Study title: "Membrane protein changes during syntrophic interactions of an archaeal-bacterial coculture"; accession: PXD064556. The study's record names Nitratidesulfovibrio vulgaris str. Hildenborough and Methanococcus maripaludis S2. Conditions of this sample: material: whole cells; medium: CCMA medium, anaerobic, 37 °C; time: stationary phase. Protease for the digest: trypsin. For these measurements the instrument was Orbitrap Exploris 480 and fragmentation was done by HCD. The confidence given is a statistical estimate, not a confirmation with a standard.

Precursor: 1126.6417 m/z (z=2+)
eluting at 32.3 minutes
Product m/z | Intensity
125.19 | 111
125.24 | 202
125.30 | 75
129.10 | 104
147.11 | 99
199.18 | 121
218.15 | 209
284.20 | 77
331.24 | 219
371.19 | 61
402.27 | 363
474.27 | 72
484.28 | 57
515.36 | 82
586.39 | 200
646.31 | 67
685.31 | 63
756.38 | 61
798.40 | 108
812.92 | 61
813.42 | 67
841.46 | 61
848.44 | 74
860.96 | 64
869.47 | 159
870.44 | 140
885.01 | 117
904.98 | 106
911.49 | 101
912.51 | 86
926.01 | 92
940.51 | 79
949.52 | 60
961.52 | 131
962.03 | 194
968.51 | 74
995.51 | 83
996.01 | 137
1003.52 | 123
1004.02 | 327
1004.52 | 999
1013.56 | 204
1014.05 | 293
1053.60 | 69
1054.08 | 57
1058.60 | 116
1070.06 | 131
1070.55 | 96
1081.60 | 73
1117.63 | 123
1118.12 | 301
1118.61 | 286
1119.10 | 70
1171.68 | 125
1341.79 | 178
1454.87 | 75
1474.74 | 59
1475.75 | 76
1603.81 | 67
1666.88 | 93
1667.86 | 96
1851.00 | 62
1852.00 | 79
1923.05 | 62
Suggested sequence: LIGAEGEQLGIISRNDAIALAK
Match probability: 99%
Modifications: none; Calculated mass: 2251.2536 Da; Precursor mass error: +6.8 ppm; Intensity explained: 54%; Bonds covered: 15 of 21; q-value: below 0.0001; Protein match: Translation initiation factor IF-3 (infC, Q728R6); Protein positions: 23-44; Taxon: Nitratidesulfovibrio vulgaris; Order not shown by the fragments: G6-Q8, S13-D16
Peak labels:
mz,ion
402.27,y4
1118.12,parent-NH3²⁺
1014.05,y20²⁺ M+1
331.24,y3
218.15,y2
1013.56,y20²⁺
586.39,y6
962.03,b19²⁺ M+1
1341.79,y13
869.47,b17²⁺
961.52,b19²⁺
1171.68,y11
1117.63,parent-H2O²⁺
199.18,a2
885.01,y17²⁺
1058.60,y10
798.40,b8
129.10,y1-H2O
911.49,b9
147.11,y1
1666.88,b16
926.01,b18²⁺
515.36,y5
1852.00,b18 M+1
940.51,y18-H2O²⁺
284.20,b3
1454.87,y14
968.51,b10
1081.60,b11
1053.60,a11
860.96,b17-NH3²⁺
1851.00,b18
371.19,int(EQL)
949.52,y18²⁺
484.28,b5